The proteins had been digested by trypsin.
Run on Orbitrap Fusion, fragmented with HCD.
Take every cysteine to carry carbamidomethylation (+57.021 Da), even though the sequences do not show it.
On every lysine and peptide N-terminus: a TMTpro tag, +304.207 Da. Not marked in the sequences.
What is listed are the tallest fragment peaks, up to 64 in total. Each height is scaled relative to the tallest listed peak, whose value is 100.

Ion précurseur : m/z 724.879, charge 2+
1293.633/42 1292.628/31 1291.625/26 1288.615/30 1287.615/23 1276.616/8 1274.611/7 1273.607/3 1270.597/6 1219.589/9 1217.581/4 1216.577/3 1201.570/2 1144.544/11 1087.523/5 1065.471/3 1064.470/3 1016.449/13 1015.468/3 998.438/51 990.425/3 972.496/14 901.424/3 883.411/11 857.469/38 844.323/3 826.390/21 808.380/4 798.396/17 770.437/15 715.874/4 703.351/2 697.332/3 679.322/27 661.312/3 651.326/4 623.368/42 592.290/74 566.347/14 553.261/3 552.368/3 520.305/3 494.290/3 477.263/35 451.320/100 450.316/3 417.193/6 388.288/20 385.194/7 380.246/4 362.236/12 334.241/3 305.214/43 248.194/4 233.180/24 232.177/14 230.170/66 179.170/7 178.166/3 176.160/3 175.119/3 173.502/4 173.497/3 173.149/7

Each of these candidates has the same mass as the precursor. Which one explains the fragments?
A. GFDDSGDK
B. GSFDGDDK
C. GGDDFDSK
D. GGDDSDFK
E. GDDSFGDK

Candidate E. In terms of matched b and y ions, the counts are 8 for A, 6 for B, 4 for C, 4 for D and 14 for E.

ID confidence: 99%
Ions assigned:
mz,ion
305.214,cleaved tag
334.241,a1
362.236,b1
451.320,y1
477.263,b2
566.347,y2
592.290,b3
623.368,y3
651.326,a4
661.312,b4-H2O
679.322,b4
715.874,prec-H2O++
770.437,y4
798.396,a5
808.380,b5-H2O
826.390,b5
857.469,y5
883.411,b6
972.496,y6
998.438,b7
1087.523,y7